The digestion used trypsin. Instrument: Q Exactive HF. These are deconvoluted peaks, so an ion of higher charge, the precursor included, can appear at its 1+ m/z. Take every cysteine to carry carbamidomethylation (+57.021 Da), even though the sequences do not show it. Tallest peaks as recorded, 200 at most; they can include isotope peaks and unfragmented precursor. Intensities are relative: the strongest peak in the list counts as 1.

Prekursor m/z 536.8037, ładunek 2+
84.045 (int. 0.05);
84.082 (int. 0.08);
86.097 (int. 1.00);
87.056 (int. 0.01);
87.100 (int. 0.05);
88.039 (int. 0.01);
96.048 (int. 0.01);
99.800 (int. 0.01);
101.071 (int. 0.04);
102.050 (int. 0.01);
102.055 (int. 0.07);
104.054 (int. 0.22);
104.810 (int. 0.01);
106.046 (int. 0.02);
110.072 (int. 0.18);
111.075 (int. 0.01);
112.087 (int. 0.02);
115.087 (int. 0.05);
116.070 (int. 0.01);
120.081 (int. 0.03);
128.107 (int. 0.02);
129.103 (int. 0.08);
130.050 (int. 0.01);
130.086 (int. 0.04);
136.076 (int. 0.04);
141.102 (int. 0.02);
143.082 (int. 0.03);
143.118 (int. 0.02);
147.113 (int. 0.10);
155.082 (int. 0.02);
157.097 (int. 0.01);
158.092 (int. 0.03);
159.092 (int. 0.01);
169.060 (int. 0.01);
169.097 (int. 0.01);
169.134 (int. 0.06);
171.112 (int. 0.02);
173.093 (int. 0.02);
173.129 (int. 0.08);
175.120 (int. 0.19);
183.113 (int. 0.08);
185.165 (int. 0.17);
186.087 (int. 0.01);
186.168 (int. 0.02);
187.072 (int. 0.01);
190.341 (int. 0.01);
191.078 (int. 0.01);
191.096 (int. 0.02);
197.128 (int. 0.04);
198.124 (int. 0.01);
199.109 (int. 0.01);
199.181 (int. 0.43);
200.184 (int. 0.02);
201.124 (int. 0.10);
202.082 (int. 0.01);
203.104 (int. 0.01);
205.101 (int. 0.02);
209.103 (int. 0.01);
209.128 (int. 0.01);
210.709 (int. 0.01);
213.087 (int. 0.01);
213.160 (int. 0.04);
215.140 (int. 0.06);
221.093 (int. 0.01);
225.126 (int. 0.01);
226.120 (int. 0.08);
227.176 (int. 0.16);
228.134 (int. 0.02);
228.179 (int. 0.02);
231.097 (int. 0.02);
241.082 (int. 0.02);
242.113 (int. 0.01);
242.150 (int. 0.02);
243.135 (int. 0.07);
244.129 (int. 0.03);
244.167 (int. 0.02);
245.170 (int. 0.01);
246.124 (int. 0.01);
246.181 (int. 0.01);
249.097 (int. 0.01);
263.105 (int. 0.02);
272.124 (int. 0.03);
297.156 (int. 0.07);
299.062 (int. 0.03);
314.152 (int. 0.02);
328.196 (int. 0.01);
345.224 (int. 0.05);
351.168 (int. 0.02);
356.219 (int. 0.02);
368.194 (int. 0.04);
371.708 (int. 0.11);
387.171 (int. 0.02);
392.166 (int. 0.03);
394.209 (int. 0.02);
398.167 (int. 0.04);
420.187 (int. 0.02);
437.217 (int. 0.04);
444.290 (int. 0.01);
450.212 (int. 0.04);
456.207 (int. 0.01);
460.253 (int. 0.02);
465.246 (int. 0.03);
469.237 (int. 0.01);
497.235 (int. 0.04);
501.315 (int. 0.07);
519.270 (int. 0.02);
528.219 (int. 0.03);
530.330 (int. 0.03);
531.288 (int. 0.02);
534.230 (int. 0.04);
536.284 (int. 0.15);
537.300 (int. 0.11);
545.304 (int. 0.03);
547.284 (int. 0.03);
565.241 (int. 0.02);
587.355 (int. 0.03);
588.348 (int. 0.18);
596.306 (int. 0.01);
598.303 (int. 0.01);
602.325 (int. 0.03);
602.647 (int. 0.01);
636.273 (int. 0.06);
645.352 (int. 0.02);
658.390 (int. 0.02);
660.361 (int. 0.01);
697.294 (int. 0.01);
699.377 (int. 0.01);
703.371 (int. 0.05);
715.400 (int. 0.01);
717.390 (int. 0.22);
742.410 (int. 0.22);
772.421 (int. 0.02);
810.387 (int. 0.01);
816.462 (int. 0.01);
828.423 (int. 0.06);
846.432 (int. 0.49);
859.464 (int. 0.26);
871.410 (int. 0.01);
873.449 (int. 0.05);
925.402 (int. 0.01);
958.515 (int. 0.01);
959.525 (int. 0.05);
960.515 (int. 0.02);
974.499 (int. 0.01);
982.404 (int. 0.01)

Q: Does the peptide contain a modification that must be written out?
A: No reportable modification.

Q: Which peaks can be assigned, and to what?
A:
- y1, 175.120
- y3, 345.224
- y4, 444.290
- y5, 501.315
- y6, 588.348
- y7, 717.390
- y8, 846.432
- y9, 959.525
- b2, 227.176
- b3, 356.219
- y1-NH3, 158.092
- y3-NH3, 328.196
- y7-H2O, 699.377
- y8-H2O, 828.423
- a2, 199.181
- internal GV-CO, 129.103
- internal VA-CO, 143.118
- internal GV, 157.097
- internal VA, 171.112
- internal LE-CO, 215.140
- internal LE-H2O, 225.126
- internal SGV-H2O, 226.120
- internal GVA, 228.134
- internal LE, 243.135
- internal SGV, 244.129
- imm E-H2O, 84.045
- imm L/I, 86.097
- imm E, 102.055
- imm R-NH3, 112.087
- imm L/I iso1, 87.100
- a2 iso1, 200.184
- b2 iso1, 228.179

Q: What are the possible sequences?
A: LLEESGVAVR - 0.99

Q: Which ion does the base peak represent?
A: m/z 86.097 represents imm L/I, namely the immonium ion of leucine or isoleucine.